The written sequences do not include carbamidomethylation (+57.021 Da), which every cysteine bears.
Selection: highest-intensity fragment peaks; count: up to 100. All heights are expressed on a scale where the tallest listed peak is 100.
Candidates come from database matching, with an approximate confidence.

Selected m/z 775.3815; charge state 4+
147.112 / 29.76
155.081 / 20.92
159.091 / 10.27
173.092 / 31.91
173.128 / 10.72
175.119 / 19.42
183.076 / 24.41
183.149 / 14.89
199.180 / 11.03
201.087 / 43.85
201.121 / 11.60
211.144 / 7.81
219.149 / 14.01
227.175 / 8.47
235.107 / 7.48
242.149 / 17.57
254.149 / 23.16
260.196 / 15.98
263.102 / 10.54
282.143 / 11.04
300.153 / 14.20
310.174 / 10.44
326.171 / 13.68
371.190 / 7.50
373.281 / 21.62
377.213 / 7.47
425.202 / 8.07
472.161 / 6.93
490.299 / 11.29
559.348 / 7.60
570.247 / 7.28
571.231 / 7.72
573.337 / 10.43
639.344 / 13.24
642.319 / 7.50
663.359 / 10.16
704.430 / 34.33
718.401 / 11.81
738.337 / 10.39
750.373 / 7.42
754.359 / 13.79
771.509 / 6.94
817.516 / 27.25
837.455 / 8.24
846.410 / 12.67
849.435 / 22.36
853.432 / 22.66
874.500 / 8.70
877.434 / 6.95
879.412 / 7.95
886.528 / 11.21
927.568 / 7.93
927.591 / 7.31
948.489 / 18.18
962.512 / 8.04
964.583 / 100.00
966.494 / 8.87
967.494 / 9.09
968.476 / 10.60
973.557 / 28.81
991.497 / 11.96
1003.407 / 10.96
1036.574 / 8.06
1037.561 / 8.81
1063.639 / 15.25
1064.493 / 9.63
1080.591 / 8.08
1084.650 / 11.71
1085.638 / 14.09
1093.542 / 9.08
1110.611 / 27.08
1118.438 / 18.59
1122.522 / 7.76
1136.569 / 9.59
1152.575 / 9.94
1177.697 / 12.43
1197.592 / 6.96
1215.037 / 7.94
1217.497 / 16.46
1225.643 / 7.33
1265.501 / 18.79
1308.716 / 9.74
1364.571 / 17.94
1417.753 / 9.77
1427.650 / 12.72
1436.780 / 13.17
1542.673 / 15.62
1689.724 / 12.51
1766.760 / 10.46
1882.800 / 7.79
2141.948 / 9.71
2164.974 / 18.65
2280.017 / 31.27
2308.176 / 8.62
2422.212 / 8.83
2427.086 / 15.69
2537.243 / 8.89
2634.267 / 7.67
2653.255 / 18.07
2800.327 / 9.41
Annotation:
y1 +K 147.112
y2 +L 260.196
y3 +L 373.281
y5 +AD 559.348
y7 +LV 771.509
y8 +D 886.528
y9 +S 973.557
y10 +H 1110.611
y11 +D 1225.643
y13++ +PI 718.401
y21 2422.212
y22 +D 2537.243
y22+++ 846.410
b2 +EA 201.087
b3 +V 300.153
b19+++ 738.337
y13-H2O 1417.753
y23-H2O 2634.267
b2-H2O 183.076
b3-H2O 282.143
a2 173.092
internal-PID 326.171
internal-EQL 371.190
First choice: EAVFDDDMEQLRDVPIDHSDLVADLLK
Conf.: confident
Molecular formula: C134H212N34O48S | Calculated mass: 3097.4914 Da | Share of listed intensity explained: 26% | Bond coverage: 14 of 26

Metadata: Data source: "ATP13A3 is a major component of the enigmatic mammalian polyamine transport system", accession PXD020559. The material is from Cricetulus griseus. The enzyme used for digestion was trypsin. Instrument of acquisition: Q Exactive HF. Charge deconvolution was applied to those fragments whose charge was readable.